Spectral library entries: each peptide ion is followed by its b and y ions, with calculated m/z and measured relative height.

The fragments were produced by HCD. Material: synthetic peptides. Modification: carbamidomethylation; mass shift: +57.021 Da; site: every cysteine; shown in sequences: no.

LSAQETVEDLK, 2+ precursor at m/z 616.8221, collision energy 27
147.113 36 y1
201.123 85 b2
260.197 44 y2
272.160 11 b3
375.224 18 y3
400.219 26 b4
481.245 31 y8(2+)
504.266 38 y4
516.764 41 y9(2+)
529.262 18 b5
560.280 24 y10(2+)
603.335 31 y5
630.309 10 b6
704.383 73 y6
729.378 7 b7
833.425 100 y7
961.484 41 y8
973.447 10 b9
1032.521 77 y9
1119.553 51 y10

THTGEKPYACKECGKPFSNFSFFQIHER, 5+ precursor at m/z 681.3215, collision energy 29
175.119 15 y1
221.114 11 y3(2+)
239.114 100 b2
277.656 7 y4(2+)
304.162 13 y2
340.162 16 b3
341.685 6 y5(2+)
376.190 2 b7(2+)
397.183 2 b4
415.219 16 y6(2+)
441.220 55 y3
442.219 10 y10(3+)
457.722 3 b8(2+)
488.754 9 y7(2+)
493.241 2 b9(2+)
526.226 7 b5
532.270 6 y8(2+)
552.604 18 y13(3+)
554.305 47 y4
583.268 16 b15(3+)
605.804 4 y9(2+)
614.309 2 y15(3+)
637.303 7 b11(2+)
654.321 9 b6
662.825 4 y10(2+)
664.642 3 b17(3+)
682.363 89 y5
693.652 2 b18(3+)
701.825 2 b12(2+)
706.341 11 y11(2+)
710.667 2 y17(3+)
731.667 3 b19(3+)
779.875 4 y12(2+)
780.689 5 b20(3+)
809.700 8 b21(3+)
810.351 14 b14(2+)
828.402 29 y13(2+)
829.432 40 y6
858.723 4 b22(3+)
874.398 8 b15(2+)
914.437 3 b8
950.432 3 b24(3+)
976.500 16 y7
1063.532 15 y8
1065.497 4 y17(2+)

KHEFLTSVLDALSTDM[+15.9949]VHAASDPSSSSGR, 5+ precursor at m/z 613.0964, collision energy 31
175.119 10 y1
232.140 8 y2
247.122 5 y5(2+)
266.161 5 b2
319.172 20 y3
328.182 5 b5(2+)
339.164 27 y7(2+)
395.204 4 b3
406.204 46 y4
422.222 11 b7(2+)
471.756 23 b8(2+)
493.237 100 y5
528.298 10 b9(2+)
542.272 3 b4
579.760 5 y12(2+)
580.269 30 y6
585.811 46 b10(2+)
621.330 39 b11(2+)
629.295 4 y13(2+)
655.356 11 b5
677.321 24 y7
677.872 12 b12(2+)
721.388 8 b13(2+)
756.404 10 b6
760.326 7 y15(2+)
792.348 5 y8
810.850 12 y16(2+)
843.436 9 b7
854.366 25 y17(2+)
910.908 5 y18(2+)
942.504 29 b8
1055.588 4 b9
1241.652 6 b11

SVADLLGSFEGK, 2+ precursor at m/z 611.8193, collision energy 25
147.113 2 y1
187.108 83 b2
204.134 13 y2
258.145 17 b3
333.177 5 y3
373.172 25 b4
425.737 3 y8(2+)
480.245 7 y4
486.256 23 b5
518.769 5 y10(2+)
567.277 12 y5
599.340 10 b6
624.299 100 y6
656.361 2 b7
737.383 53 y7
743.393 1 b8
850.467 16 y8
890.462 1 b9
965.494 24 y9
1019.504 2 b10
1036.531 72 y10
1076.526 1 b11
1135.599 1 y11

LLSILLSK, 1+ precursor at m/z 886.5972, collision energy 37
227.175 58 b2
314.207 100 b3
347.229 50 y3
427.292 39 b4
460.313 51 y4